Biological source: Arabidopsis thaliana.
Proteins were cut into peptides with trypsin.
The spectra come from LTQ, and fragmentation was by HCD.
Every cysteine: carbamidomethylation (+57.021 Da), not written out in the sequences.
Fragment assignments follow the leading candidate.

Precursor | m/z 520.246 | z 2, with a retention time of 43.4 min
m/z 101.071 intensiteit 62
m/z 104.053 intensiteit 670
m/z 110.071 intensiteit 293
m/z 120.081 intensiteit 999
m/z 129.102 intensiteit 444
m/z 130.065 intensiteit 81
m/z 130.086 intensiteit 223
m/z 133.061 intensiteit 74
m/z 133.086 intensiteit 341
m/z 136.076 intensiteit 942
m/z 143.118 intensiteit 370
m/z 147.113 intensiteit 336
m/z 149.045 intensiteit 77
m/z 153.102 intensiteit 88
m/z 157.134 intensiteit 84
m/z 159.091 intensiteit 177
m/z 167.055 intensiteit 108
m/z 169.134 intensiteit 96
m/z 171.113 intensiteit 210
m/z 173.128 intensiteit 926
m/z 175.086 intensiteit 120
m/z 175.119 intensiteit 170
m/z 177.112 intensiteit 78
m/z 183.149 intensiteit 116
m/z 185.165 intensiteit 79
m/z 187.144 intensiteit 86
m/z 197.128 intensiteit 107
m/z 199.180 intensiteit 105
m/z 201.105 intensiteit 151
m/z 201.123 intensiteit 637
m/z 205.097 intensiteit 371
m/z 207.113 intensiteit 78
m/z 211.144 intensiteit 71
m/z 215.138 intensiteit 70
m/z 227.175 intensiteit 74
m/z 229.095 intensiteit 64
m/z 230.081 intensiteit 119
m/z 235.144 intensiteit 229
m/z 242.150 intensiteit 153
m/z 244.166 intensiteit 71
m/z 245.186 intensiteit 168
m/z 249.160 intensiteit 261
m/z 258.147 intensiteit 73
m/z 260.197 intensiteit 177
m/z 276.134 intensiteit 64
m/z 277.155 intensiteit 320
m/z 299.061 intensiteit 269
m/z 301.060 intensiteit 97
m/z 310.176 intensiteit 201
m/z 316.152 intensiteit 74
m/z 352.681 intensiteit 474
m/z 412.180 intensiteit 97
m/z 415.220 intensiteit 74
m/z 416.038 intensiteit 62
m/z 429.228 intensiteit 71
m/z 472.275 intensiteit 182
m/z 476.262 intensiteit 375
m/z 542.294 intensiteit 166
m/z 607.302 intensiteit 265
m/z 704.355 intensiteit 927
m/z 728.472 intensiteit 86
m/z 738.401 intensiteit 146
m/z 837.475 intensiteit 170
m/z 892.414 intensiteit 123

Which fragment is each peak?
{"175.12": "y1 +R", "476.26": "y4 +GPF", "607.30": "y5 +M", "704.36": "y6 +P", "352.68": "y6(2+)", "892.41": "y8 +GM", "205.10": "b2 +FG", "104.05": "Imm-M", "120.08": "Imm-F"}

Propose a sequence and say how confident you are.
FGMPMGPFR
Confidence: 99%
Not ruled out: n/a

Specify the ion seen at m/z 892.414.
The signal at m/z 892.414 is annotated y8: the last 8 residues (GMPMGPFR), charge 1+.

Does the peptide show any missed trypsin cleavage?
The peptide contains none.

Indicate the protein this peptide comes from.
Peroxisomal fatty acid beta-oxidation multifunctional protein MFP2 (MFP2, Q9ZPI5), residues 529 to 537 (shared; other genes: 2).